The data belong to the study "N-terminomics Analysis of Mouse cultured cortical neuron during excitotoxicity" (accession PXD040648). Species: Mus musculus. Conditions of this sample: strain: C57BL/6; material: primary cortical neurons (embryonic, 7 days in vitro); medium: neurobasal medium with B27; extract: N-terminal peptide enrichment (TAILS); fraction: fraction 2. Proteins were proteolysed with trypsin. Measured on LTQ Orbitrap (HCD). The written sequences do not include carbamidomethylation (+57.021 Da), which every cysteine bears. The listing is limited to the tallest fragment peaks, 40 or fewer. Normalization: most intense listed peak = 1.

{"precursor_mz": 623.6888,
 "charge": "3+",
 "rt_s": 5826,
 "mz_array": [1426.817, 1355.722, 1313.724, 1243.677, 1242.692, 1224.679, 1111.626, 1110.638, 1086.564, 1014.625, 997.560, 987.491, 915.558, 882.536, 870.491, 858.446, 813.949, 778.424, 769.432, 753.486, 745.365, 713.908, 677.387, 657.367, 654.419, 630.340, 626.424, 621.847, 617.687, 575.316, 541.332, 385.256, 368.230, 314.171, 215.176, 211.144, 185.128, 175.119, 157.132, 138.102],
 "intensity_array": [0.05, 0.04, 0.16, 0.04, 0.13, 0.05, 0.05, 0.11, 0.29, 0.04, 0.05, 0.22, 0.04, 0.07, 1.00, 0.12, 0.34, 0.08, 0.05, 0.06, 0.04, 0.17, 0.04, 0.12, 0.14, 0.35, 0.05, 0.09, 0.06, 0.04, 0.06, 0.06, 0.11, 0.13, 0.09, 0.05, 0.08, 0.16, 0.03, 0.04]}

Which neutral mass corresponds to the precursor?
The m/z less the proton mass (1.00728), all multiplied by 3, is 1868.045 Da.

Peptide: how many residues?
16 residues in total.

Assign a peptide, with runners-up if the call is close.
1) [Dimethyl]-TLAEIAK[Dimethyl]VELDNMPLR (0.90)

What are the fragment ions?
157.132: internal LA-CO, 175.119: y1, 185.128: internal LA, 211.144: internal PL, 215.176: a2, 314.171: internal LAE, 368.230: y3-NH3, 385.256: y3, 617.687: precursor-H2O^3+, 621.847: y10^2+, 630.340: y5, 657.367: y11^2+, 677.387: b12^2+, 713.908: y12^2+, 745.365: y6, 769.432: y13-H2O^2+, 778.424: y13^2+, 813.949: y14^2+, 858.446: y7, 870.491: y15^2+, 987.491: y8, 1086.564: y9, 1224.679: y10-H2O, 1242.692: y10, 1313.724: y11, 1426.817: y12

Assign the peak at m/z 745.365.
Ion: y6. m/z: 745.365. Corresponds to the last 6 residues (DNMPLR), charge 1+.

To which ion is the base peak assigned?
The ion y15^2+ accounts for m/z 870.491: the last 15 residues (LAEIAKVELDNMPLR), charge 2+.

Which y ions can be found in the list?
y1, y3, y5, y6, y7, y8, y9, y10, y11, y12, y13, y14 and y15.